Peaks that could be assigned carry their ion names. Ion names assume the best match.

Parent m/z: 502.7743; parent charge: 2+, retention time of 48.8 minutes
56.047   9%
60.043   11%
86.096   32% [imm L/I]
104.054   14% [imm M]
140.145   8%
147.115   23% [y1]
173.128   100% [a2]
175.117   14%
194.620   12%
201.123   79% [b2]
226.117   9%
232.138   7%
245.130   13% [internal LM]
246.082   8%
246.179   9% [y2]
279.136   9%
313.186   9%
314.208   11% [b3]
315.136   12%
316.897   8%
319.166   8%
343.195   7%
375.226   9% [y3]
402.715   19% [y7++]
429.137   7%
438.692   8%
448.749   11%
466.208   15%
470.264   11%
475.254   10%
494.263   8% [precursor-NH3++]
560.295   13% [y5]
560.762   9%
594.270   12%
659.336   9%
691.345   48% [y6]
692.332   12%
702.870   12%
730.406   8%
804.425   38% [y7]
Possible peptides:
* SLLMNAEVK	99%
Modified residues: none; Chemical formula: C43H77N11O14S; Calculated monoisotopic mass: 1003.5372 Da; Share of listed intensity explained: 62%; Cleavages seen: 6 of 8; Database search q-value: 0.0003; Measured neutral mass: 1003.534 Da

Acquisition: Organism of origin: Haloferax mediterranei ATCC 33500. Conditions of this sample: strain: R-4 (ATCC 33500); material: membrane fraction (detergent micelles); genotype: wild type; treatment: anaerobic with 50 mM nitrate (denitrifying); time: 6 days anaerobic incubation; medium: 20% salt water with 0.5% yeast extract; extract: Triton X-100 solubilised membrane proteins; method: reversed-phase peptide LC, positive ESI QTOF, Auto MS/MS. Proteolysis was carried out with trypsin. Fragmentation mode: CID.